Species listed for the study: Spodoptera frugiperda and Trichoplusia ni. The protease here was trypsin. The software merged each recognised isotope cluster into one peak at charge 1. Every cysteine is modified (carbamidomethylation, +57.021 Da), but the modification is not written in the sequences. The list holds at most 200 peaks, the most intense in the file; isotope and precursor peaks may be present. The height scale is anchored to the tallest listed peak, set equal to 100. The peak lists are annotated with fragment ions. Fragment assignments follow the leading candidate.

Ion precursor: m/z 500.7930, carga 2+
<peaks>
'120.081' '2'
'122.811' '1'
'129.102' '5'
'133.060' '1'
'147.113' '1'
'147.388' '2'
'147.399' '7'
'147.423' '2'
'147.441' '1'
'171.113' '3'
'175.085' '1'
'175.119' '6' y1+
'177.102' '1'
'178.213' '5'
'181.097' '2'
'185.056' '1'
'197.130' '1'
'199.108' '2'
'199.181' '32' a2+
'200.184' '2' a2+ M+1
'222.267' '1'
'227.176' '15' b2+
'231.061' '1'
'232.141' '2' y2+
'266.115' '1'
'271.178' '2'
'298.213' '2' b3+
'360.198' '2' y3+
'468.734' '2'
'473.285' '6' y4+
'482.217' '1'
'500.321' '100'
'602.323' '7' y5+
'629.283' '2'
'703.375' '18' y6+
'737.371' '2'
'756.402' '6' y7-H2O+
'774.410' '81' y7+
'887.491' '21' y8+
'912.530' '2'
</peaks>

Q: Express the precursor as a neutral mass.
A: It comes to 999.571 Da, via (m/z − 1.00728) × 2.

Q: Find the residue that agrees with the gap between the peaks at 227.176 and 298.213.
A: Between the peaks lies a gap of 71.037, matching alanine (A), for which the residue mass is 71.037.

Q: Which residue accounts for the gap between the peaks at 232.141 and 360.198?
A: Spacing 128.057 -> glutamine (Q), residue mass 128.059.

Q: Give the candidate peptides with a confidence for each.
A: ILATELQGR (99%)

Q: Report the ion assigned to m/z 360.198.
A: mz=360.198; ion=y3+; description=the last 3 residues (QGR), charge 1+